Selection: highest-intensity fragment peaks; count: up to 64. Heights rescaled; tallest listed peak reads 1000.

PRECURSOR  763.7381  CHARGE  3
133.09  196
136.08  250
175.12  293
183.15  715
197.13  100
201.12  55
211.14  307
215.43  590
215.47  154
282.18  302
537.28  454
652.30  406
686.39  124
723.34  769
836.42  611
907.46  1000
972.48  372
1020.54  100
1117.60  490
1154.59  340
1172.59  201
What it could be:
1. APGFTLVGNDLSPIALADFAGSR: high
Formula: C103H161N27O32; Precursor mass error: +5.4 ppm; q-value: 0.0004; Neutral mass: 2288.192 Da; Order not shown by the fragments: A1-V7, G8-D10, L11-S12, F19-S22
Peak assignments: 175.12 [y1 +R] | 537.28 [y5] | 652.30 [y6 +D] | 723.34 [y7 +A] | 836.42 [y8 +L] | 907.46 [y9 +A] | 1020.54 [y10 +I] | 1117.60 [y11 +P] | 686.39 [b7] | 972.48 [b10 +GND] | 1172.59 [b12 +LS] | 1154.59 [b12-18] | 183.15 [internal PI-28] | 201.12 [internal LS] | 211.14 [internal PI] | 282.18 [internal PIA]

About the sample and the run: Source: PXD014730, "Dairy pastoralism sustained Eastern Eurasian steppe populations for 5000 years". Ancient dental calculus from individuals at archaeological sites in the Eastern Eurasian steppe was analysed by shotgun proteomics to detect dietary milk proteins. The aim was to date the onset of ruminant and horse dairying across about 5000 years. Digestion enzyme: trypsin. Acquired on Q Exactive.